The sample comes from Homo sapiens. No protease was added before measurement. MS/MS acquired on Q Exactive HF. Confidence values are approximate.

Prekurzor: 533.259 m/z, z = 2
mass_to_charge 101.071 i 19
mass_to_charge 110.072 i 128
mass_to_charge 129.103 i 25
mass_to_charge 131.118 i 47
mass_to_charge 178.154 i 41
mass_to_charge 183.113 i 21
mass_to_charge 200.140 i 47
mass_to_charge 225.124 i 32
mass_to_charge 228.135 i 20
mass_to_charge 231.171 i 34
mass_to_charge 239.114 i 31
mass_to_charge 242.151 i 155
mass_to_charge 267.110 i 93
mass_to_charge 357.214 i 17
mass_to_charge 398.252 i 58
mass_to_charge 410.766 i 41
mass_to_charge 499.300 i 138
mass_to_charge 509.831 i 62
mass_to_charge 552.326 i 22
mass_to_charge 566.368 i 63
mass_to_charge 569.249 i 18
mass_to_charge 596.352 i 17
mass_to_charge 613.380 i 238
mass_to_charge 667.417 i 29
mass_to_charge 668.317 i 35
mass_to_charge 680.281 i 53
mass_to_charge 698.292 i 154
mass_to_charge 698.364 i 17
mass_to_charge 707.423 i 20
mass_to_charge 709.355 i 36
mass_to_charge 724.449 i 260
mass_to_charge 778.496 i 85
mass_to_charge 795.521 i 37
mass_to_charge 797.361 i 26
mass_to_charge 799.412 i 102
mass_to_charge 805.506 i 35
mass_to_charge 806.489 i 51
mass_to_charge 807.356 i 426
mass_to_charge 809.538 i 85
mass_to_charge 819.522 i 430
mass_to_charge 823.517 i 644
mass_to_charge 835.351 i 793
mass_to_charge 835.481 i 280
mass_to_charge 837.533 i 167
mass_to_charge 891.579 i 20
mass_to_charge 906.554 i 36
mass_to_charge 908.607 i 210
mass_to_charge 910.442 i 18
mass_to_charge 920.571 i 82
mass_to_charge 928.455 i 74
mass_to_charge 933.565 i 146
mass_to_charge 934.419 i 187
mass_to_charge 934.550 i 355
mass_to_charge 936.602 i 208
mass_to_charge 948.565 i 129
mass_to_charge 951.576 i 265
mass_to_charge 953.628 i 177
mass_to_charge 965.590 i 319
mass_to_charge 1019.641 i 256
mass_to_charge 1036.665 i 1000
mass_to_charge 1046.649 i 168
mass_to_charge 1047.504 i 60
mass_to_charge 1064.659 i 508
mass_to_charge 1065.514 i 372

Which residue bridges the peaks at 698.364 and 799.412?
The match is threonine (T): gap 101.048, residue mass 101.048.

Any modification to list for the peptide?
The answer is no.

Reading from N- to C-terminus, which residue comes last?
It is leucine or isoleucine (L/I).

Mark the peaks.
y2 231.171, y6 698.364, y7 799.412, y8 928.455, b2 267.110, b6 698.292, b7 835.351, b8 934.419, y8-H2O 910.442, b6-H2O 680.281, a2 239.114, a7 807.356, precursor 1065.514, immonium H 110.072

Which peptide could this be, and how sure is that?
HETWSGHVI (secure, 99%)

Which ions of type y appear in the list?
y2, y6, y7 and y8.

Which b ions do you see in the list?
b2, b6, b7 and b8.